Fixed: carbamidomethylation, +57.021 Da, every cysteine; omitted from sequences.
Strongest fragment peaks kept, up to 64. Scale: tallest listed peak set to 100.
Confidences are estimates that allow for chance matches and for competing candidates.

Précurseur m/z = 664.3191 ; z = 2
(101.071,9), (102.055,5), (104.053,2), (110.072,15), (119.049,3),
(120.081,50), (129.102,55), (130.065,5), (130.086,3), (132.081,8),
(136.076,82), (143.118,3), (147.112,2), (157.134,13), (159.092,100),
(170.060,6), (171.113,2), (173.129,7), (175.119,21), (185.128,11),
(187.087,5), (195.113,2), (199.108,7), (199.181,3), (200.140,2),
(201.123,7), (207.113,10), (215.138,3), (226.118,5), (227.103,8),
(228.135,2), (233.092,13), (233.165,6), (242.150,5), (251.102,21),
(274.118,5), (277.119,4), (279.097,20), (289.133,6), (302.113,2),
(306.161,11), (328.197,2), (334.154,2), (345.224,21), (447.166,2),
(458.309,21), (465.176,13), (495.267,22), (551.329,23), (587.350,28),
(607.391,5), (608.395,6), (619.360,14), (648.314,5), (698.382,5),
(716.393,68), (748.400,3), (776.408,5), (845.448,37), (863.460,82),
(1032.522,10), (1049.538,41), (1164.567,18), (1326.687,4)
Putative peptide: YDWFEELGLR
How sure: very high
Could also be: n/a
Modified residues: none; Monoisotopic mass: 1326.6245 Da; Precursor mass error: -0.6 ppm; Source protein: Nitric oxide synthase (NEMVEDRAFT_v1g110599, A7SA75); Protein's organism: Nematostella vectensis
Peak assignments:
(101.071,9) [?], (102.055,5) [imm(E)], (104.053,2) [?], (110.072,15) [?], (119.049,3) [?],
(120.081,50) [imm(F)], (129.102,55) [?], (130.065,5) [?], (130.086,3) [?], (132.081,8) [?],
(136.076,82) [imm(Y)], (143.118,3) [internal LG-CO], (147.112,2) [?], (157.134,13) [?], (159.092,100) [imm(W)],
(170.060,6) [?], (171.113,2) [internal LG], (173.129,7) [?], (175.119,21) [y1], (185.128,11) [?],
(187.087,5) [?], (195.113,2) [?], (199.108,7) [?], (199.181,3) [?], (200.140,2) [?],
(201.123,7) [?], (207.113,10) [?], (215.138,3) [?], (226.118,5) [?], (227.103,8) [?],
(228.135,2) [?], (233.092,13) [?], (233.165,6) [?], (242.150,5) [?], (251.102,21) [a2],
(274.118,5) [internal DW-CO], (277.119,4) [internal FE], (279.097,20) [b2], (289.133,6) [?], (302.113,2) [internal DW],
(306.161,11) [internal WF-CO], (328.197,2) [y3-NH3], (334.154,2) [internal WF], (345.224,21) [y3], (447.166,2) [b3-H2O],
(458.309,21) [y4], (465.176,13) [b3], (495.267,22) [?], (551.329,23) [?], (587.350,28) [y5],
(607.391,5) [?], (608.395,6) [?], (619.360,14) [?], (648.314,5) [?], (698.382,5) [y6-H2O],
(716.393,68) [y6], (748.400,3) [?], (776.408,5) [?], (845.448,37) [y7-H2O], (863.460,82) [y7],
(1032.522,10) [y8-NH3], (1049.538,41) [y8], (1164.567,18) [y9], (1326.687,4) [?]

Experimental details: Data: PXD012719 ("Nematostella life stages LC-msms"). The sample analysed here came from Nematostella vectensis. The peptides come from proteins digested with trypsin. MS instrument: Q Exactive. Where isotope peaks gave a fragment's charge, it was converted to its singly charged m/z.